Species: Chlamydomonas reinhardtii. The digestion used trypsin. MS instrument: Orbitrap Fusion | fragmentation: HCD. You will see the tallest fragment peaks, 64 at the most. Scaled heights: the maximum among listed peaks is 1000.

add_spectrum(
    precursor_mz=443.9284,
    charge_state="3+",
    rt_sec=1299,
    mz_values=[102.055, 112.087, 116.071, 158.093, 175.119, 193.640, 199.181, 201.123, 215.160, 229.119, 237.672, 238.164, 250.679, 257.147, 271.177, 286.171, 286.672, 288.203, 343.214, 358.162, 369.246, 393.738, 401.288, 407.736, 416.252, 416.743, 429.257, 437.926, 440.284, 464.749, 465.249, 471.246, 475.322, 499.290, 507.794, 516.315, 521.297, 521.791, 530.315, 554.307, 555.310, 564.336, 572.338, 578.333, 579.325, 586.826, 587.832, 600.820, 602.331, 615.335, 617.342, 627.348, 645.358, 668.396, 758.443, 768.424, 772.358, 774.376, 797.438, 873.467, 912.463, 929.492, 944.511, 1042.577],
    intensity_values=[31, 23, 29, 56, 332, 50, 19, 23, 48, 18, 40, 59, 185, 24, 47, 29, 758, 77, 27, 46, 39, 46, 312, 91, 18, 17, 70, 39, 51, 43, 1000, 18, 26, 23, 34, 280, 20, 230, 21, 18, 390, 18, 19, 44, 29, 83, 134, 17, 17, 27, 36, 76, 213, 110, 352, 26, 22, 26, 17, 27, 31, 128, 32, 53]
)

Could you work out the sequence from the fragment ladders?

From precursor m/z 443.9284 and charge 3+, the neutral mass comes to 1328.763 Da.

Series: y; read from: C-terminus; start: water plus a proton (19.018):
y1 175.119: +156.101 = R
y2 288.203: +113.084 = L/I
y3 401.288: +113.085 = L/I
y4 516.315: +115.027 = D
y5 645.358: +129.043 = E
y6 758.443: +113.085 = L/I
y7 873.467: +115.024 = D
y8 944.511: +71.044 = A
Gap between the last y ion and the whole peptide (MH+): 385.26 = R with the terminal +229.16

b ladder from the N-terminus, baseline proton = 1.007:
b ion 572.338: +571.331 = a gap (could be R + W, after taking off the terminal +229.16, in either order)
b ion 929.492: +357.154 = a gap, left open
b ion 1042.577: +113.085 = L/I
Gap from the last b ion to MH+ - H2O: 269.18 = a gap (could be L/I + R, in either order)

[TMT6plex]-RADLEDLIR, calculated mass 1328.762 Da, is the peptide that was matched. Note that the steps do not separate L from I.

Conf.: near certain
Fragment ions:
immonium E 102.06
immonium R-NH3 112.09
y(1)-NH3+ 158.09
y(1)+ 175.12
b(1)++ 193.64
internal-DL-CO 201.12
internal-DL 229.12
y(2)-NH3+ 271.18
b(3)++ 286.67
y(2)+ 288.20
b(4)++ 343.21
internal-DLE 358.16
y(3)+ 401.29
b(5)++ 407.74
precursor-H2O+++ 437.93
b(2)-NH3+ 440.28
b(6)++ 465.25
internal-LEDL 471.25
y(4)-NH3+ 499.29
y(4)+ 516.32
b(7)++ 521.79
b(3)-NH3+ 555.31
b(3)+ 572.34
b(8)++ 578.33
y(5)-H2O+ 627.35
y(5)+ 645.36
b(4)-NH3+ 668.40
y(6)+ 758.44
b(5)-NH3+ 797.44
y(7)+ 873.47
b(6)-NH3+ 912.46
b(6)+ 929.49
y(8)+ 944.51
b(7)+ 1042.58